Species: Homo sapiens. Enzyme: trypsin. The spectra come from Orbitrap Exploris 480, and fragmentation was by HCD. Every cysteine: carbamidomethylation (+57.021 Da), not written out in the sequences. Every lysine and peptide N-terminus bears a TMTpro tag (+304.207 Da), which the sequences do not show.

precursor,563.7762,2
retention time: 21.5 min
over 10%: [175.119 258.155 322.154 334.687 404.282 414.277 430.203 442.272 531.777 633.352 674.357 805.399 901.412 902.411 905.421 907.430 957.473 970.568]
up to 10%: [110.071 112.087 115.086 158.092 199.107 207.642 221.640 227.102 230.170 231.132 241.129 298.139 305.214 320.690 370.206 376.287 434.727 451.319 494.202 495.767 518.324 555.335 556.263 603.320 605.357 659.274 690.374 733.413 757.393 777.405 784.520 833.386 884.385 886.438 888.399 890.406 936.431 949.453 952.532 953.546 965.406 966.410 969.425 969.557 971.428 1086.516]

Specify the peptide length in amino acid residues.
Residue count: 7.

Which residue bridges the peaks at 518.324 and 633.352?
Observed difference: 115.028. Matching residue: aspartate (D). Residue mass: 115.027.

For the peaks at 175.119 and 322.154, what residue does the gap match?
For a gap of 147.035, the match is methionine (M) with oxidation, with residue mass 147.035.

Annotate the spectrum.
y1 175.119 | y2 322.154 | y4 494.202 | b1 404.282 | b2 518.324 | b3 633.352 | b4 690.374 | b5 805.399 | y1-NH3 158.092 | y2-CH4SO 258.155 | y4-CH4SO 430.203 | y6-CH4SO 659.274 | a1 376.287 | a3 605.357 | a5 777.405 | precursor-CH4SO(2+) 531.777 | imm(R-NH3) 112.087 | tag ion 305.214

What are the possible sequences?
VNDGDM[Oxidation]R
Probability: 0.99

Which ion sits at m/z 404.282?
The identity of the m/z 404.282 peak is b1: the first residue (V), charge 1+.